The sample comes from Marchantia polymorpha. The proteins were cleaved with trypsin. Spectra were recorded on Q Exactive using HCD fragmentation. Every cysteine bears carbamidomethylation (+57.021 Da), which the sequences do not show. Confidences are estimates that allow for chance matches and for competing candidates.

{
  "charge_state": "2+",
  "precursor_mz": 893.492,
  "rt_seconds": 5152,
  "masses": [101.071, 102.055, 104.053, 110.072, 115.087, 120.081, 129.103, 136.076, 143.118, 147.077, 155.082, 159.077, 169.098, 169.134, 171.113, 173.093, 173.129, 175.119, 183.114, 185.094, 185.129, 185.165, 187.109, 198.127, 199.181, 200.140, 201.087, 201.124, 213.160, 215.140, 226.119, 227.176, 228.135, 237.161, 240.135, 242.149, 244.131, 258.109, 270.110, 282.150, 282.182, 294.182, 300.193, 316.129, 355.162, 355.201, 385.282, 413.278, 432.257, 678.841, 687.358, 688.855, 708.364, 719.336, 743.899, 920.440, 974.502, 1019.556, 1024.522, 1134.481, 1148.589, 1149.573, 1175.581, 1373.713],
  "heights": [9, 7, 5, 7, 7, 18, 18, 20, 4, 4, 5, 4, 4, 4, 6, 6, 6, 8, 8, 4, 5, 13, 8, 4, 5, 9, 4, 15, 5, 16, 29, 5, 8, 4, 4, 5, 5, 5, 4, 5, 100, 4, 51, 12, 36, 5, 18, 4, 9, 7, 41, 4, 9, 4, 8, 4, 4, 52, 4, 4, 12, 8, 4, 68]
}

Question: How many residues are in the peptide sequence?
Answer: Residue count: 16.

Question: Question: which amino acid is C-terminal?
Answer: Arginine, R.

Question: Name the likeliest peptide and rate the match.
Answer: LSVIPQEPTIFEGSLR
ID confidence: 0.99
Next best: none in contention

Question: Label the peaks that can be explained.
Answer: 101.071: immonium Q, 102.055: immonium E, 120.081: immonium F, 169.098: SV-18 internal, 173.129: a2, 175.119: y1, 183.114: b2-18, 185.165: VI-28 internal, 187.109: SV internal, 201.124: b2, 213.160: VI internal, 215.140: TI internal, 226.119: PQ internal, 258.109: QE internal, 282.182: b3-18, 300.193: b3, 355.162: PQE internal, 385.282: a4, 413.278: b4, 432.257: y4, 678.841: y12-17(2+), 687.358: y12(2+), 708.364: y6, 743.899: y13(2+), 1019.556: y9, 1148.589: y10, 1373.713: y12

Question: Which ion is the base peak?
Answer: The peak at m/z 282.182 belongs to b3-18, i.e. the first 3 residues (LSV), charge 1+ after loss of water.